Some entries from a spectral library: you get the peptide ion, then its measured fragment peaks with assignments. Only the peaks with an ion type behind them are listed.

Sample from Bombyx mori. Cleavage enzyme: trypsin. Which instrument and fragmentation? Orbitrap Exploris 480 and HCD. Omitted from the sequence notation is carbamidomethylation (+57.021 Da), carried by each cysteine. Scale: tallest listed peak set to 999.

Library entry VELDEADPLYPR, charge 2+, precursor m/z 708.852
{158.093, 27} y1-NH3
{175.119, 187} y1
{183.150, 32} PL-CO internal
{187.071, 86} AD internal
{201.087, 37} EA internal
{201.124, 708} a2
{211.145, 41} PL internal
{229.119, 932} b2
{233.130, 45} YP-CO internal
{255.146, 76} y2-NH3
{261.125, 39} YP internal
{272.172, 350} y2
{298.105, 26} DEA-H2O internal
{316.114, 80} DEA internal
{326.173, 22} DPL internal
{342.204, 30} b3
{418.210, 24} y3-NH3
{431.140, 29} DEAD internal
{435.234, 86} y3
{457.230, 37} b4
{645.375, 999} y5
{760.401, 109} y6
{943.460, 37} y8-NH3
{960.478, 112} y8
{1075.508, 140} y9
{1188.593, 88} y10
How sure: 0.99

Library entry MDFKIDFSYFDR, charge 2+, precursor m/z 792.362
{158.092, 42} y1-NH3
{175.119, 478} y1
{201.123, 24} ID-CO internal
{219.080, 83} a2
{229.120, 24} ID internal
{235.108, 51} FS internal
{247.075, 411} b2
{263.103, 31} DF internal
{273.121, 35} y2-NH3
{276.171, 410} FK internal
{290.147, 40} y2
{350.136, 18} DFS internal
{357.213, 20} KID internal
{389.256, 56} FKI internal
{391.200, 37} DFK internal
{394.144, 124} b3
{420.187, 40} y3-NH3
{437.214, 56} y3
{504.283, 45} DFKI internal
{522.239, 44} b4
{583.254, 17} y4-NH3
{595.797, 117} y9^2
{600.279, 68} y4
{607.327, 20} a5
{617.312, 64} b5-H2O
{635.324, 123} b5
{669.329, 61} y10^2
{687.312, 177} y5
{726.844, 23} y11^2
{750.350, 40} b6
{834.380, 535} y6
{931.401, 24} y7-H2O
{932.383, 38} y7-NH3
{949.407, 939} y7
{1044.481, 32} y8-H2O
{1062.492, 999} y8
{1190.586, 188} y9
{1337.662, 59} y10
{1452.686, 36} y11
How sure: 0.99

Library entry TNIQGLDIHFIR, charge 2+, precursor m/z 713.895
{175.119, 244} y1
{188.103, 54} a2
{198.089, 46} b2-H2O
{199.072, 70} b2-NH3
{216.098, 999} b2
{288.204, 51} y2
{299.174, 114} IQG internal
{301.189, 53} a3
{329.183, 184} b3
{435.273, 86} y3
{540.802, 76} y9-H2O^2
{541.295, 114} y9-NH3^2
{572.334, 129} y4
{685.418, 286} y5
{800.445, 191} y6
{970.551, 671} y8
{1080.597, 69} y9-H2O
{1081.584, 205} y9-NH3
{1098.608, 373} y9
{1211.693, 115} y10
How sure: 0.99

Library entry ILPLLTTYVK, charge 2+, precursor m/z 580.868
{129.102, 497} y1-H2O
{130.086, 260} y1-NH3
{136.076, 706} immonium Y
{147.113, 583} y1
{199.181, 999} a2
{227.176, 342} b2
{246.182, 135} y2
{324.228, 191} b3
{348.157, 92} TTY-H2O internal
{366.166, 67} TTY internal
{409.247, 135} y3
{465.235, 55} TTYV internal
{467.785, 357} y8^2
{479.252, 47} LTTY internal
{510.294, 152} y4
{526.328, 88} PLLTT internal
{611.342, 395} y5
{689.391, 136} PLLTTY internal
{706.409, 43} y6-H2O
{724.426, 923} y6
{837.510, 480} y7
{934.564, 577} y8
How sure: 0.99

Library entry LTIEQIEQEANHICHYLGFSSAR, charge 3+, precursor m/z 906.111
{187.144, 818} a2
{197.129, 452} b2-H2O
{214.156, 87} QI-CO internal
{215.139, 999} b2
{240.099, 218} EQ-H2O internal
{242.150, 114} QI internal
{243.134, 402} IE internal
{258.109, 410} EQ internal
{310.213, 657} b3-H2O
{326.171, 106} TIE-H2O internal
{328.221, 67} b3
{329.144, 60} QEA internal
{333.186, 65} y3
{344.184, 174} TIE internal
{353.183, 126} IEQ-H2O internal
{371.193, 469} IEQ internal
{420.221, 164} y4
{429.274, 93} a4
{439.257, 131} b4-H2O
{457.266, 181} b4
{472.240, 133} TIEQ internal
{500.233, 66} EQIE internal
{519.260, 58} y9^2
{585.326, 194} b5
{599.272, 58} y10^2
{624.312, 494} y6
{724.350, 144} y12^2
{737.397, 382} y7
{781.375, 163} y13^2
{816.892, 243} y14^2
{872.406, 75} y15-H2O^2
{872.892, 54} y15-NH3^2
{881.413, 268} y15^2
{900.458, 442} y8
{936.440, 123} y16-H2O^2
{936.932, 327} y16-NH3^2
{945.442, 256} y16^2
{1000.955, 257} y17-H2O^2
{1001.455, 369} y17-NH3^2
{1009.966, 844} y17^2
{1037.519, 356} y9
{1057.994, 110} y18-NH3^2
{1066.513, 584} y18^2
{1122.028, 399} y19-NH3^2
{1130.540, 265} y19^2
{1186.058, 105} y20-H2O^2
{1186.554, 281} y20-NH3^2
{1195.057, 506} y20^2
{1197.551, 717} y10
{1293.595, 56} y11-NH3
{1310.633, 368} y11
{1447.699, 175} y12
{1561.739, 112} y13
{1632.788, 84} y14
How sure: 0.99